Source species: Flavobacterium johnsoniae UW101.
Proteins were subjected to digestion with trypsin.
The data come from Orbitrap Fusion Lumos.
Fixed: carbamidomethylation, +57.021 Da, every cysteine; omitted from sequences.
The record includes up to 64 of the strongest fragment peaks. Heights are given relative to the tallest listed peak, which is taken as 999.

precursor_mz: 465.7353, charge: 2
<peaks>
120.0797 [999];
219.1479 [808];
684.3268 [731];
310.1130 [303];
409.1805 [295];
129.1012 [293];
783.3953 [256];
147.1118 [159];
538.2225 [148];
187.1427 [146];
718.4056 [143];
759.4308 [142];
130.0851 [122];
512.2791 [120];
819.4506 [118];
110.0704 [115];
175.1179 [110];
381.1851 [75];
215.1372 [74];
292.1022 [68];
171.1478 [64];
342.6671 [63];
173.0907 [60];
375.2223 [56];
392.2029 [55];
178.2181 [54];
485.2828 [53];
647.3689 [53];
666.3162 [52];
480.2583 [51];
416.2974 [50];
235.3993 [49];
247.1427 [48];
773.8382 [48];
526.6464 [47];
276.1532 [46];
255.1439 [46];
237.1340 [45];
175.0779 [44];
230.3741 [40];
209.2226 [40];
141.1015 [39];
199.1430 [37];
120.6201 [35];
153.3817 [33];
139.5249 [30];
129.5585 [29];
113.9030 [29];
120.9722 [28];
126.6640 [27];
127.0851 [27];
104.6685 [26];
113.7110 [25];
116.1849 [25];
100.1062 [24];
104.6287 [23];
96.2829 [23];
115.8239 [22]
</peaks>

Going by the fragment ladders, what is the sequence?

Since the precursor at m/z 465.7353 has charge 2+, its neutral mass is 929.456 Da.

y series, C-terminal residue first, counted from water plus a proton (19.018):
y1 147.1118: +128.0940 = K
y2 276.1532: +129.0414 = E
y3 375.2223: +99.0691 = V
y4 512.2791: +137.0568 = H
y6 684.3268: +172.0477 = a gap that may be D + G (this step gives no order)
y7 783.3953: +99.0685 = V
Final y -> MH+: 147.07 = F

Partial sequence: FV[172.0477]HVEK.

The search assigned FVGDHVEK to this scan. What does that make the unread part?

Gap 172.0477 -> GD (172.048)
Its calculated mass is 929.461 Da, and the precursor gives 929.456.

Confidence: very strong
Marked peaks:
| m/z | ion |
|---|---|
| 120.0797 | immonium F |
| 219.1479 | a2 |
| 684.3268 | y6 |
| 310.1130 | internal GDH |
| 409.1805 | internal VGDH |
| 129.1012 | y1-H2O |
| 783.3953 | y7 |
| 147.1118 | y1 |
| 130.0851 | y1-NH3 |
| 512.2791 | y4 |
| 110.0704 | immonium H |
| 342.6671 | y6 2+ |
| 375.2223 | y3 |
| 392.2029 | y7 2+ |
| 666.3162 | y6-H2O |
| 247.1427 | b2 |
| 276.1532 | y2 |
| 237.1340 | internal HV |